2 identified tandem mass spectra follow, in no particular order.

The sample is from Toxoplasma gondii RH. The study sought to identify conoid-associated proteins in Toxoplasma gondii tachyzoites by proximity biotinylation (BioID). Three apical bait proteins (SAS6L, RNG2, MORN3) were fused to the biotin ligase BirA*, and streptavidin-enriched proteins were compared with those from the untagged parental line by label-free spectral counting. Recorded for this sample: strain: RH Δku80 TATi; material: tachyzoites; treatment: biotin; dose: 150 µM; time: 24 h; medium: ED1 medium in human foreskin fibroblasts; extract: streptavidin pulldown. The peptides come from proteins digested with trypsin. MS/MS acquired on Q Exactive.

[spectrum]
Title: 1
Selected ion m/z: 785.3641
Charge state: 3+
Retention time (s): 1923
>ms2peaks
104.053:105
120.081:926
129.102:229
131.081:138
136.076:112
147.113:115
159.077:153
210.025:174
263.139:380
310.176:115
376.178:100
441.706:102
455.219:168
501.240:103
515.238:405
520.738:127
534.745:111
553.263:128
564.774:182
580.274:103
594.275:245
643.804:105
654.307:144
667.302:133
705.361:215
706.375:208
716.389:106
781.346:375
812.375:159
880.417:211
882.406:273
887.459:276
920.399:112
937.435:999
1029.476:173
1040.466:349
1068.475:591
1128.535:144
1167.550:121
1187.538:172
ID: SAPPKDDTPMFVMGVNNDQYK - 99%
PTMs: none | Calculated monoisotopic mass: 2353.0719 Da | Stretches of unproven order: S1-A2, P3-T8, D18-Q19
Fragment assignments:
104.05 → M immonium
120.08 → F immonium
129.10 → y1-H2O
131.08 → a2
136.08 → Y immonium
147.11 → y1
159.08 → b2
310.18 → y2
455.22 → b9^2
520.74 → b10^2
534.75 → y9^2
553.26 → y4
594.28 → b11^2
643.80 → b12^2
654.31 → internal PPKDDT
667.30 → y5
781.35 → y6
812.38 → b8
880.42 → y7
920.40 → y8-NH3
937.44 → y8
1040.47 → b10
1068.48 → y9
1167.55 → y10
1187.54 → b11

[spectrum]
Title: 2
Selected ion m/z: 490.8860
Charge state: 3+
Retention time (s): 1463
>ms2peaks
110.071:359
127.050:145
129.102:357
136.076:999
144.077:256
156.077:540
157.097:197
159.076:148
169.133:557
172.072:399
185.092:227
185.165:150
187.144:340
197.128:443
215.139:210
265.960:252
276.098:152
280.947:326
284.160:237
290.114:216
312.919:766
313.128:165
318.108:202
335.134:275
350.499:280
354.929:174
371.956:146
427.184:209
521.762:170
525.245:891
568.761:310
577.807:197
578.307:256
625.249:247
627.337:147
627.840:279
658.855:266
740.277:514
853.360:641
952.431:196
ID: NGYSPVIDC[Carbamidomethyl]HTAH - 99%
PTMs: carbamidomethylation on C9 | Calculated monoisotopic mass: 1469.6358 Da | Stretches of unproven order: N1-G2, C9-A12
Fragment assignments:
110.07 → H immonium
136.08 → Y immonium
144.08 → a2
156.08 → y1
157.10 → internal SP-CO
169.13 → internal PV-CO
172.07 → b2
185.09 → internal SP
197.13 → internal PV
284.16 → internal SPV
313.13 → y5^2
318.11 → b3-NH3
335.13 → b3
427.18 → y7^2
525.25 → y9^2
568.76 → y10^2
625.25 → y5
740.28 → y6
853.36 → y7
952.43 → y8